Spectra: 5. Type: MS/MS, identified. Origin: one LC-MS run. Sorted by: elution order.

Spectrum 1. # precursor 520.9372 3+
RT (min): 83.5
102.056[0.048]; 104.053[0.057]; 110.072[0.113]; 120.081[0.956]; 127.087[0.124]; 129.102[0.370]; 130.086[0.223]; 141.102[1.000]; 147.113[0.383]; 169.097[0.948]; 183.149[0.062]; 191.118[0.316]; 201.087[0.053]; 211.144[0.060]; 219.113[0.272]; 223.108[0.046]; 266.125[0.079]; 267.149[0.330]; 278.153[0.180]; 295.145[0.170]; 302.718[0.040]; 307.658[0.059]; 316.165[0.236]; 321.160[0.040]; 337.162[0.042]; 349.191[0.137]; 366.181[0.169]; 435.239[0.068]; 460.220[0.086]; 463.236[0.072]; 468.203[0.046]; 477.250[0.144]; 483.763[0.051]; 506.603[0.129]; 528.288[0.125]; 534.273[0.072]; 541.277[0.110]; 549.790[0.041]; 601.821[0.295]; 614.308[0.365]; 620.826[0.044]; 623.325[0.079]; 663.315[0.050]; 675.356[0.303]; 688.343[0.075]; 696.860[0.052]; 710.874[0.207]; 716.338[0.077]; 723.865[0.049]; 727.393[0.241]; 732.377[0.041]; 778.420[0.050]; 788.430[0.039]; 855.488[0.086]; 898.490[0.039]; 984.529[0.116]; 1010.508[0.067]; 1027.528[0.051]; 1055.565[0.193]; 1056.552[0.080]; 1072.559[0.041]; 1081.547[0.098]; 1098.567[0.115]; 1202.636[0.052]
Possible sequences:
1. PAFFAEK(+43.01)LHQAMK (0.95)
2. (+43.01)-PAFFAEKLHQAMK (0.05)
Too few site-determining ions to place the modification firmly.
Precursor neutral mass: 1559.790 Da
Peak identities (best match):
102.056[0.048] Imm-E; 104.053[0.057] Imm-M; 110.072[0.113] Imm-H; 120.081[0.956] Imm-F; 127.087[0.124] none; 129.102[0.370] y_1-H2O+; 130.086[0.223] y_1-NH3+; 141.102[1.000] a_2+; 147.113[0.383] y_1+; 169.097[0.948] b_2+; 183.149[0.062] none; 191.118[0.316] int. AF-CO; 201.087[0.053] int. AE; 211.144[0.060] none; 219.113[0.272] int. AF; 223.108[0.046] none; 266.125[0.079] int. HQ; 267.149[0.330] int. FF-CO; 278.153[0.180] y_2+; 295.145[0.170] int. FF; 302.718[0.040] none; 307.658[0.059] y_5++; 316.165[0.236] b_3+; 321.160[0.040] none; 337.162[0.042] int. HQA; 349.191[0.137] y_3+; 366.181[0.169] int. AFF; 435.239[0.068] a_4+; 460.220[0.086] y_4-NH3+; 463.236[0.072] b_4+; 468.203[0.046] int. HQAM; 477.250[0.144] y_4+; 483.763[0.051] none; 506.603[0.129] none; 528.288[0.125] none; 534.273[0.072] b_5+; 541.277[0.110] y_9-NH3++; 549.790[0.041] y_9++; 601.821[0.295] none; 614.308[0.365] y_5+; 620.826[0.044] none; 623.325[0.079] y_10++; 663.315[0.050] b_6+; 675.356[0.303] none; 688.343[0.075] y_11-NH3++; 696.860[0.052] y_11++; 710.874[0.207] none; 716.338[0.077] none; 723.865[0.049] y_12-NH3++; 727.393[0.241] y_6+; 732.377[0.041] y_12++; 778.420[0.050] none; 788.430[0.039] none; 855.488[0.086] none; 898.490[0.039] y_7+; 984.529[0.116] none; 1010.508[0.067] y_8-NH3+; 1027.528[0.051] y_8+; 1055.565[0.193] none; 1056.552[0.080] none; 1072.559[0.041] none; 1081.547[0.098] y_9-NH3+; 1098.567[0.115] y_9+; 1202.636[0.052] none

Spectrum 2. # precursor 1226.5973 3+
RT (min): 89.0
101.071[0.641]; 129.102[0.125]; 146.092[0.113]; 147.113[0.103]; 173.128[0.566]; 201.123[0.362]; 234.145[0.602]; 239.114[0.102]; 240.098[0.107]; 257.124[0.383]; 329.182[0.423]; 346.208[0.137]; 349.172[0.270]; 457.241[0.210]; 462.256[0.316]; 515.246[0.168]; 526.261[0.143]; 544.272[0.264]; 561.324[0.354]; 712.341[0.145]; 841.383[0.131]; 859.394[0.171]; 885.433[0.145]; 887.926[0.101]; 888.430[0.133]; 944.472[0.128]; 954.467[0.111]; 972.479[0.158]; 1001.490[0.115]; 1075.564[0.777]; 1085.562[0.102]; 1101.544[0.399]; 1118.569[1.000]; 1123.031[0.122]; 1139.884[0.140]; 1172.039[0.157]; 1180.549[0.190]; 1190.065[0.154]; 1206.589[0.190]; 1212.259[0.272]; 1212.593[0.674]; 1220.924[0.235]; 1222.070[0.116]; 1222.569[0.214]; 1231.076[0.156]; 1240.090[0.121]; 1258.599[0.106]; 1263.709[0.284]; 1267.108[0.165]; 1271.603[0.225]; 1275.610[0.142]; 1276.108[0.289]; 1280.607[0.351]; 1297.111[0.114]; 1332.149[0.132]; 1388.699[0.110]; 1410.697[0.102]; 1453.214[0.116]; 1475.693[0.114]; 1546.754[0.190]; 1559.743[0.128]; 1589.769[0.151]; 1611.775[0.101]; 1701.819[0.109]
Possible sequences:
1. SLQQSWELLATHENHLNQDDTVPESSR(+0.98)VLDSK (0.99)
Precursor neutral mass: 3676.770 Da
Peak identities:
101.071[0.641] Imm-Q; 129.102[0.125] y_1-H2O+; 146.092[0.113] none; 147.113[0.103] y_1+; 173.128[0.566] a_2+; 201.123[0.362] b_2+; 234.145[0.602] y_2+; 239.114[0.102] int. TH; 240.098[0.107] none; 257.124[0.383] int. QQ; 329.182[0.423] b_3+; 346.208[0.137] none; 349.172[0.270] y_3+; 457.241[0.210] b_4+; 462.256[0.316] y_4+; 515.246[0.168] none; 526.261[0.143] b_5-H2O+; 544.272[0.264] b_5+; 561.324[0.354] y_5+; 712.341[0.145] b_6-H2O+; 841.383[0.131] b_7-H2O+; 859.394[0.171] b_7+; 885.433[0.145] none; 887.926[0.101] b_15++; 888.430[0.133] b_15++ iso1; 944.472[0.128] b_16++; 954.467[0.111] b_8-H2O+; 972.479[0.158] b_8+; 1001.490[0.115] b_17++; 1075.564[0.777] none; 1085.562[0.102] b_9+; 1101.544[0.399] y_10-NH3+; 1118.569[1.000] y_10+; 1123.031[0.122] b_19++; 1139.884[0.140] none; 1172.039[0.157] b_20-NH3++; 1180.549[0.190] b_20++; 1190.065[0.154] none; 1206.589[0.190] none; 1212.259[0.272] none; 1212.593[0.674] none; 1220.924[0.235] precursor-NH3+++; 1222.070[0.116] b_21-H2O++; 1222.569[0.214] b_21-NH3++; 1231.076[0.156] b_21++; 1240.090[0.121] none; 1258.599[0.106] none; 1263.709[0.284] none; 1267.108[0.165] none; 1271.603[0.225] b_22-H2O++; 1275.610[0.142] none; 1276.108[0.289] none; 1280.607[0.351] b_22++; 1297.111[0.114] y_23++; 1332.149[0.132] none; 1388.699[0.110] none; 1410.697[0.102] none; 1453.214[0.116] none; 1475.693[0.114] none; 1546.754[0.190] none; 1559.743[0.128] none; 1589.769[0.151] none; 1611.775[0.101] none; 1701.819[0.109] none

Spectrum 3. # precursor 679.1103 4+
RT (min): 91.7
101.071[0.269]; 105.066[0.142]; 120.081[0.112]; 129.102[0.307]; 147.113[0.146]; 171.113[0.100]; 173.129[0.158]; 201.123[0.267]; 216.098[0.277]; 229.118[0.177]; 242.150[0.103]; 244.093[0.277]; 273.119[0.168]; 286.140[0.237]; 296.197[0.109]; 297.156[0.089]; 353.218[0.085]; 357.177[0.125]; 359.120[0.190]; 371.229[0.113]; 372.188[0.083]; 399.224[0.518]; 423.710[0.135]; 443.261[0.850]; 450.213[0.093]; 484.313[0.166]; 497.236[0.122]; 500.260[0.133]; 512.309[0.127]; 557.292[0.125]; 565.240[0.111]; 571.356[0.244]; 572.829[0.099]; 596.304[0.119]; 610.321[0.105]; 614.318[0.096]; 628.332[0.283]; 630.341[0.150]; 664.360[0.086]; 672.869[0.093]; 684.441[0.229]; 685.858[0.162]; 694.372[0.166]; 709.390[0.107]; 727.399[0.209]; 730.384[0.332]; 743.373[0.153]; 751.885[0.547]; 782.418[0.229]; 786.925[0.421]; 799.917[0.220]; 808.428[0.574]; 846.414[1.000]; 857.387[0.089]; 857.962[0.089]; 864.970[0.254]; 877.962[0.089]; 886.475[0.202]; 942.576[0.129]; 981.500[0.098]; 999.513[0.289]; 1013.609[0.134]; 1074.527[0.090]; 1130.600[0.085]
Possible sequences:
1. LSLQDAVSQGVIDQDMATR(+0.98)LKPAQK (0.95)
2. LSLQDAVSQGVIDQDMATRLKPAQ(+0.98)K (0.05)
Too few site-determining ions to place the modification firmly.
Precursor neutral mass: 2712.412 Da
Peak identities (best match):
101.071[0.269] Imm-Q; 105.066[0.142] none; 120.081[0.112] none; 129.102[0.307] y_1-H2O+; 147.113[0.146] y_1+; 171.113[0.100] int. AV; 173.129[0.158] a_2+; 201.123[0.267] b_2+; 216.098[0.277] int. SQ; 229.118[0.177] int. ID; 242.150[0.103] int. LQ; 244.093[0.277] int. QD; 273.119[0.168] int. SQG; 286.140[0.237] int. DAV; 296.197[0.109] b_3-H2O+; 297.156[0.089] int. PAQ; 353.218[0.085] none; 357.177[0.125] int. LQD; 359.120[0.190] int. DQD; 371.229[0.113] none; 372.188[0.083] int. VSQG; 399.224[0.518] none; 423.710[0.135] none; 443.261[0.850] y_4+; 450.213[0.093] none; 484.313[0.166] none; 497.236[0.122] none; 500.260[0.133] none; 512.309[0.127] none; 557.292[0.125] b_5+; 565.240[0.111] none; 571.356[0.244] y_5+; 572.829[0.099] y_10++; 596.304[0.119] none; 610.321[0.105] b_6-H2O+; 614.318[0.096] none; 628.332[0.283] b_6+; 630.341[0.150] y_11++; 664.360[0.086] none; 672.869[0.093] none; 684.441[0.229] y_6+; 685.858[0.162] y_12-NH3++; 694.372[0.166] y_12++; 709.390[0.107] b_7-H2O+; 727.399[0.209] b_7+; 730.384[0.332] none; 743.373[0.153] y_13-NH3++; 751.885[0.547] y_13++; 782.418[0.229] none; 786.925[0.421] none; 799.917[0.220] y_14-NH3++; 808.428[0.574] y_14++; 846.414[1.000] none; 857.387[0.089] none; 857.962[0.089] y_15++; 864.970[0.254] none; 877.962[0.089] y_16-NH3++; 886.475[0.202] y_16++; 942.576[0.129] y_8+; 981.500[0.098] b_10-H2O+; 999.513[0.289] b_10+; 1013.609[0.134] y_9+; 1074.527[0.090] none; 1130.600[0.085] none

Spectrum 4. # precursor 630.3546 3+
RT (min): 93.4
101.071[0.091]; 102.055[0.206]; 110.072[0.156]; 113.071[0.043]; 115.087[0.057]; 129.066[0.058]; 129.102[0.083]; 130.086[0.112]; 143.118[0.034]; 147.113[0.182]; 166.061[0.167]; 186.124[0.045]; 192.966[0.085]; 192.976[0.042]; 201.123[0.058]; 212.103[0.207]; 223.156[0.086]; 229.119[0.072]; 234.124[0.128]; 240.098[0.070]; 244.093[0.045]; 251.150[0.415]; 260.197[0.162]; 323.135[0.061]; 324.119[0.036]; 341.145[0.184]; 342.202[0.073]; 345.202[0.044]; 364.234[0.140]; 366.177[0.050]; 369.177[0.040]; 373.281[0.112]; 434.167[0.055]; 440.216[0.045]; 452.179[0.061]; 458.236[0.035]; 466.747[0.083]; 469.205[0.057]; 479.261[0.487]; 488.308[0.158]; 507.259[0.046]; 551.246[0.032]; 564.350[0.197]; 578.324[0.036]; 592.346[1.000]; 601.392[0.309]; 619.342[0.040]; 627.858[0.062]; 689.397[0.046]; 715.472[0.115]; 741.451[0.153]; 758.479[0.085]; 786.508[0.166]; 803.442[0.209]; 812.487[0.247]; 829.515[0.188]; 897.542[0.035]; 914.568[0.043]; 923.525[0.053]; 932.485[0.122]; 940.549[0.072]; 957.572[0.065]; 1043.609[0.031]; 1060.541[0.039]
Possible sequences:
1. IHIDLPNEQAR(+0.98)LDILK (0.99)
Precursor neutral mass: 1888.042 Da
Peak identities:
101.071[0.091] Imm-Q; 102.055[0.206] Imm-E; 110.072[0.156] Imm-H; 113.071[0.043] none; 115.087[0.057] none; 129.066[0.058] none; 129.102[0.083] y_1-H2O+; 130.086[0.112] y_1-NH3+; 143.118[0.034] none; 147.113[0.182] y_1+; 166.061[0.167] none; 186.124[0.045] none; 192.966[0.085] none; 192.976[0.042] none; 201.123[0.058] int. ID-CO; 212.103[0.207] int. PN; 223.156[0.086] a_2+; 229.119[0.072] int. ID; 234.124[0.128] none; 240.098[0.070] none; 244.093[0.045] int. NE; 251.150[0.415] b_2+; 260.197[0.162] y_2+; 323.135[0.061] int. PNE-H2O; 324.119[0.036] none; 341.145[0.184] int. PNE; 342.202[0.073] int. IDL; 345.202[0.044] b_6++; 364.234[0.140] b_3+; 366.177[0.050] int. HID; 369.177[0.040] none; 373.281[0.112] y_3+; 434.167[0.055] none; 440.216[0.045] int. DLPN; 452.179[0.061] none; 458.236[0.035] b_8-NH3++; 466.747[0.083] b_8++; 469.205[0.057] int. PNEQ; 479.261[0.487] b_4+; 488.308[0.158] y_4+; 507.259[0.046] none; 551.246[0.032] none; 564.350[0.197] a_5+; 578.324[0.036] none; 592.346[1.000] b_5+; 601.392[0.309] y_5+; 619.342[0.040] none; 627.858[0.062] none; 689.397[0.046] b_6+; 715.472[0.115] none; 741.451[0.153] y_6-NH3+; 758.479[0.085] y_6+; 786.508[0.166] none; 803.442[0.209] b_7+; 812.487[0.247] y_7-NH3+; 829.515[0.188] y_7+; 897.542[0.035] none; 914.568[0.043] none; 923.525[0.053] none; 932.485[0.122] b_8+; 940.549[0.072] y_8-NH3+; 957.572[0.065] y_8+; 1043.609[0.031] none; 1060.541[0.039] b_9+

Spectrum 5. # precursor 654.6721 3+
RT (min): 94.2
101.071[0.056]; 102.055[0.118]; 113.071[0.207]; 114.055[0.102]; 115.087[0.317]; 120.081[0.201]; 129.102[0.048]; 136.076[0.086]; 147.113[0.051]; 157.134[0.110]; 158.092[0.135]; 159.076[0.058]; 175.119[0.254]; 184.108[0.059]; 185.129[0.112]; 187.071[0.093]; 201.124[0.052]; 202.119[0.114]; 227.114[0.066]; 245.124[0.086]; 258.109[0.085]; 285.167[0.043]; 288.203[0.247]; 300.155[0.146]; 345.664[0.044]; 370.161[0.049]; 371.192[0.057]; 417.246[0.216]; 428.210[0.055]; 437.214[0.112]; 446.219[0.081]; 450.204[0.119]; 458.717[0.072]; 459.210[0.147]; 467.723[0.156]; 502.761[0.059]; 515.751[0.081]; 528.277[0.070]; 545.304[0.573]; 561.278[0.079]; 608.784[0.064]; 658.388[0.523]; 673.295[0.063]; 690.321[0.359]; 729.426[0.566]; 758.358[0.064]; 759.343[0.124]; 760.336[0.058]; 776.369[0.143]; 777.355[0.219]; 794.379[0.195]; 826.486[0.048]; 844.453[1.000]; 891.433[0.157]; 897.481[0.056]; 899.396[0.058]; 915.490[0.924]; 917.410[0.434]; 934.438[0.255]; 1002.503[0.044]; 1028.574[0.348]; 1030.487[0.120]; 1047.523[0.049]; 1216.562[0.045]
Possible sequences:
1. QREFESR(+0.98)LADALQELR (0.99)
Precursor neutral mass: 1960.994 Da
Peak identities:
101.071[0.056] a_1+; 102.055[0.118] Imm-E; 113.071[0.207] none; 114.055[0.102] none; 115.087[0.317] none; 120.081[0.201] Imm-F; 129.102[0.048] none; 136.076[0.086] none; 147.113[0.051] none; 157.134[0.110] int. LA-CO; 158.092[0.135] y_1-NH3+; 159.076[0.058] int. AD-CO; 175.119[0.254] y_1+; 184.108[0.059] none; 185.129[0.112] int. LA; 187.071[0.093] int. AD; 201.124[0.052] none; 202.119[0.114] none; 227.114[0.066] int. SR(+0.98)-H2O; 245.124[0.086] int. SR(+0.98); 258.109[0.085] int. QE; 285.167[0.043] b_2+; 288.203[0.247] y_2+; 300.155[0.146] int. LAD; 345.664[0.044] b_5++; 370.161[0.049] none; 371.192[0.057] int. LQE; 417.246[0.216] y_3+; 428.210[0.055] none; 437.214[0.112] none; 446.219[0.081] none; 450.204[0.119] none; 458.717[0.072] b_7-H2O++; 459.210[0.147] b_7-NH3++; 467.723[0.156] b_7++; 502.761[0.059] none; 515.751[0.081] b_8-NH3++; 528.277[0.070] y_4-NH3+; 545.304[0.573] y_4+; 561.278[0.079] b_4+; 608.784[0.064] b_10-NH3++; 658.388[0.523] y_5+; 673.295[0.063] b_5-NH3+; 690.321[0.359] b_5+; 729.426[0.566] y_6+; 758.358[0.064] none; 759.343[0.124] b_6-H2O+; 760.336[0.058] none; 776.369[0.143] none; 777.355[0.219] b_6+; 794.379[0.195] none; 826.486[0.048] none; 844.453[1.000] y_7+; 891.433[0.157] none; 897.481[0.056] y_8-H2O+; 899.396[0.058] none; 915.490[0.924] y_8+; 917.410[0.434] b_7-NH3+; 934.438[0.255] b_7+; 1002.503[0.044] none; 1028.574[0.348] y_9+; 1030.487[0.120] b_8-NH3+; 1047.523[0.049] b_8+; 1216.562[0.045] b_10-NH3+

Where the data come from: Source organism: Homo sapiens. The peptides come from proteins digested with trypsin. Fragmentation was done with HCD.